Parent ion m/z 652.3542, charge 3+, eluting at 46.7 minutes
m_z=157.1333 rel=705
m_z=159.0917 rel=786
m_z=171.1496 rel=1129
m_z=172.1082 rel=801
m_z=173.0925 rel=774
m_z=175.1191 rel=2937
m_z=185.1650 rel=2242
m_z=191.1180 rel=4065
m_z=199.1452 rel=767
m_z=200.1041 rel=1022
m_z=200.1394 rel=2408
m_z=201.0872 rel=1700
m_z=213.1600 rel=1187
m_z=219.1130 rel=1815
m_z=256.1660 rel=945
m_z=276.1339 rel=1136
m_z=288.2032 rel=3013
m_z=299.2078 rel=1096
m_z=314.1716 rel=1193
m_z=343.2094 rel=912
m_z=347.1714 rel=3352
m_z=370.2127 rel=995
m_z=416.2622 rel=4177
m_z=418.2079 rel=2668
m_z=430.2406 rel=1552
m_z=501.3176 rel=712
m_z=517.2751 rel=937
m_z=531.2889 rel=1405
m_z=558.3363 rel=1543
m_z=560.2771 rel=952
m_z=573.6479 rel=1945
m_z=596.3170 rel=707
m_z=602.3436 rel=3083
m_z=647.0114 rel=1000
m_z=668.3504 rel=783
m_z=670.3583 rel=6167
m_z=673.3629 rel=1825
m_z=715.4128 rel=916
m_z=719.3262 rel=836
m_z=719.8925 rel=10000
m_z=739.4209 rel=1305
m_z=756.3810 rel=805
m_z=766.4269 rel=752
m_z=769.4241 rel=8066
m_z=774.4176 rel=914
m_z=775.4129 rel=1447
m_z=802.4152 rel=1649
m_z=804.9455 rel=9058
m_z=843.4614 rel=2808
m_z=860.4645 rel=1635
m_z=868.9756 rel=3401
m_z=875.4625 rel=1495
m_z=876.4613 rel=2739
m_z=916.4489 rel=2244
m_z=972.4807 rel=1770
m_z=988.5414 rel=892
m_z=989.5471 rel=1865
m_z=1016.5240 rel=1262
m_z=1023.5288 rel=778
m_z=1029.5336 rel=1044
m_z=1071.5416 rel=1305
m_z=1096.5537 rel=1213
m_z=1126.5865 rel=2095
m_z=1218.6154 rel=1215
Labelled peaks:
175.1191,y1+ +R
416.2622,y4+ +LAG
531.2889,y5+ +D
715.4128,y7+ +IA
843.4614,y8+ +Q
1029.5336,y10+ +AD
1126.5865,y11+ +P
670.3583,y13++ +GR
719.8925,y14++ +V
769.4241,y15++ +V
804.9455,y16++ +A
868.9756,y17++ +Q
219.1130,b2+ +AF
347.1714,b3+ +Q
418.2079,b4+ +A
517.2751,b5+ +V
673.3629,b7+ +VG
860.4645,y17-NH3++
191.1180,a2+
171.1496,int VV-CO
172.1082,int QA-CO
199.1452,int VV
200.1041,int QA
256.1660,int VVG
276.1339,int FQ
Interpretation: AFQAVVGRPADQIADLAGR
Confidence in the match: 99%
Modified residues: none | Elemental formula: C85H139N27O26 | Calculated monoisotopic mass: 1954.0385 Da | Matched intensity: 58% | Backbone bonds with an ion: 13 of 18 | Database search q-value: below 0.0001 | Observed mass: 1954.041 Da

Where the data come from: The sample originates from Frankia alni ACN14a. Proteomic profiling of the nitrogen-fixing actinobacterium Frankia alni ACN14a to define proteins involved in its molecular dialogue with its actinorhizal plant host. Recorded for this sample: strain: ACN14a. Digested with trypsin. Run on Q Exactive.